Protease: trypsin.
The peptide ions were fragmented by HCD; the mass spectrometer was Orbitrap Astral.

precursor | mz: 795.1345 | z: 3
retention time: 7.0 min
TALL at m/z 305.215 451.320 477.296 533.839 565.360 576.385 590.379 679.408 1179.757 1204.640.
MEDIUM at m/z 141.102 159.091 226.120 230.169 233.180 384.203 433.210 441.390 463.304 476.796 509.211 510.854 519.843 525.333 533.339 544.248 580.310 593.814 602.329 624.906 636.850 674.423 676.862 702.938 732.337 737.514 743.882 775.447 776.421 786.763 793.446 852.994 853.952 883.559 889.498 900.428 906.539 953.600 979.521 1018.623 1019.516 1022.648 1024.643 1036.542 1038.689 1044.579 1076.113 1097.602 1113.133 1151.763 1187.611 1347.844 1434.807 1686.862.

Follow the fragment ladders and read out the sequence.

Precursor (3+) at m/z 795.1345: neutral mass 2382.382 Da.

y fragments, read from the C-terminus, starting with one water and one proton (19.018):
y1 451.320: +432.302 = K(+304.21)
y2 565.360: +114.040 = N
y3 679.408: +114.048 = N
y4 793.446: +114.038 = N
y5 979.521: +186.075 = W
y6 1036.542: +57.021 = G
y8 1204.640: +168.098 = perhaps A + P (order unknown)
From the final y ion to the whole peptide (MH+): 1178.75 = an unassigned stretch

b ladder, read from the N-terminal end, beginning with a proton (1.007):
b1 737.514: +736.507 = K(+304.21) with the terminal +304.21
b3 953.600: +216.086 = perhaps D + T, or E + S (order unknown)
b5 1179.757: +226.157 = tentatively L/I + L/I
b7 1347.844: +168.087 = perhaps A + P (order unknown)

The steps fix [TMTpro]-K[TMTpro][216.086 Da][226.157 Da][168.087 Da]GWNNNK[TMTpro], where a mass stands for residues that they leave open.

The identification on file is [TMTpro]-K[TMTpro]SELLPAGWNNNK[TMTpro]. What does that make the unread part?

216.086 = SE (calculated 216.075)
226.157 = LL (calculated 226.168)
168.087 = PA (calculated 168.090)
The whole peptide comes to 2382.384 Da, against 2382.382 measured.

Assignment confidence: near certain
Labelled peaks:
451.320 → y1
565.360 → y2
679.408 → y3
793.446 → y4
979.521 → y5
1036.542 → y6
1204.640 → y8
737.514 → b1
953.600 → b3
477.296 → b3++
533.839 → b4++
1179.757 → b5
590.379 → b5++
1347.844 → b7
674.423 → b7++
702.938 → b8++
852.994 → b10++
776.421 → y4-NH3
1019.516 → y6-NH3
1187.611 → y8-NH3
525.333 → b4-NH3++
1151.763 → a5
226.120 → internal PAG
159.091 → immonium W
305.215 → intact tag